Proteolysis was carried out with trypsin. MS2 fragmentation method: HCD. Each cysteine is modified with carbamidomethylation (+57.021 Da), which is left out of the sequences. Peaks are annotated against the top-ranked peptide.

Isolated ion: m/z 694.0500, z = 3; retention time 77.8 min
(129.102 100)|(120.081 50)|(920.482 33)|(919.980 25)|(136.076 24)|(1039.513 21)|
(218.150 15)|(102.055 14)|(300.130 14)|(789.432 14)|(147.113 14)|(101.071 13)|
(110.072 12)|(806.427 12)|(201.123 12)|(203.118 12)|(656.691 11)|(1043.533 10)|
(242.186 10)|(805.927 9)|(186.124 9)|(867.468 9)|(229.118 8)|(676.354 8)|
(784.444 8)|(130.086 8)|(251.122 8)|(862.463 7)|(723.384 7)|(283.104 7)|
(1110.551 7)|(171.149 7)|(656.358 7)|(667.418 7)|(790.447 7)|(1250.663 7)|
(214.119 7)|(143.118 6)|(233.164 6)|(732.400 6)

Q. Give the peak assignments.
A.
- y1, 147.11
- y2, 218.15
- y6, 676.35
- y7, 789.43
- y11, 1250.66
- y13 2+, 732.40
- y14 2+, 805.93
- y15 2+, 862.46
- y16 2+, 919.98
- y17 3+, 656.36
- b2, 242.19
- b15 2+, 867.47
- y1-H2O, 129.10
- y1-NH3, 130.09
- y2-NH3, 201.12
- y13-H2O 2+, 723.38
- immonium E, 102.06
- immonium F, 120.08
- y17 3+ iso1, 656.69
- y14 2+ iso1, 806.43
- y16 2+ iso1, 920.48

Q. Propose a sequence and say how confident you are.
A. LKDLFNVDAFKLESLEAK
Match confidence: 99%